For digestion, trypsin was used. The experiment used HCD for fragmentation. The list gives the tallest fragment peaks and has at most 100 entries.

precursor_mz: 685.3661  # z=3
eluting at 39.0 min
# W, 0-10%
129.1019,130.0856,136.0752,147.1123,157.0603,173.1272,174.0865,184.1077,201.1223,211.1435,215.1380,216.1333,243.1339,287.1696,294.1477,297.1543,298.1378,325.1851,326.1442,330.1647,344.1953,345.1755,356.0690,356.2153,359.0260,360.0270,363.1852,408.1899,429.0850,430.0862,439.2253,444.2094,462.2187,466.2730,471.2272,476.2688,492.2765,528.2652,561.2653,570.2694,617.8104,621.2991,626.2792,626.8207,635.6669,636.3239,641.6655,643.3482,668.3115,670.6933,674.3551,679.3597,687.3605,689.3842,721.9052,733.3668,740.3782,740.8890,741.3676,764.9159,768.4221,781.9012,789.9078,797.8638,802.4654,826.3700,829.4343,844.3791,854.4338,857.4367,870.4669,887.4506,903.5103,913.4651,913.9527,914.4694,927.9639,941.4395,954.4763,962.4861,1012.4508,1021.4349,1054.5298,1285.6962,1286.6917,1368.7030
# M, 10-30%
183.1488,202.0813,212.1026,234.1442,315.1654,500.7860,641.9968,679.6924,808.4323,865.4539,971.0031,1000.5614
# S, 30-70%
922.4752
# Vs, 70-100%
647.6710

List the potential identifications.
LPNNSSRPSTPTINVLESK 99%

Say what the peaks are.
147.1123 y1 +K, 234.1442 y2 +S, 363.1852 y3 +E, 476.2688 y4 +L, 689.3842 y6 +NV, 802.4654 y7 +I, 903.5103 y8 +T, 1000.5614 y9 +P, 500.7860 y9^2+, 1285.6962 y12 +PST, 643.3482 y12^2+, 764.9159 y14^2+ +SR, 808.4323 y15^2+ +S, 865.4539 y16^2+ +N, 922.4752 y17^2+ +N, 971.0031 y18^2+ +P, 647.6710 y18^3+, 211.1435 b2 +LP, 325.1851 b3 +N, 439.2253 b4 +N, 1054.5298 b10, 626.8207 b12^2+ +PT, 740.3782 b14^2+ +IN, 789.9078 b15^2+ +V, 129.1019 y1-H2O, 130.0856 y1-NH3, 216.1333 y2-H2O, 345.1755 y3-H2O, 492.2765 y9-NH3^2+, 913.4651 y17-H2O^2+, 913.9527 y17-NH3^2+, 962.4861 y18-NH3^2+, 617.8104 b12-H2O^2+, 674.3551 b13-H2O^2+, 183.1488 a2, 679.3597 p-H2O^3+, 679.6924 p-NH3^3+, 174.0865 int. NS-CO, 184.1077 int. PN-CO, 202.0813 int. NS, 212.1026 int. PN, 215.1380 int. TI, 243.1339 int. LE, 326.1442 int. PNN, 330.1647 int. LES, 1286.6917 y12 isotope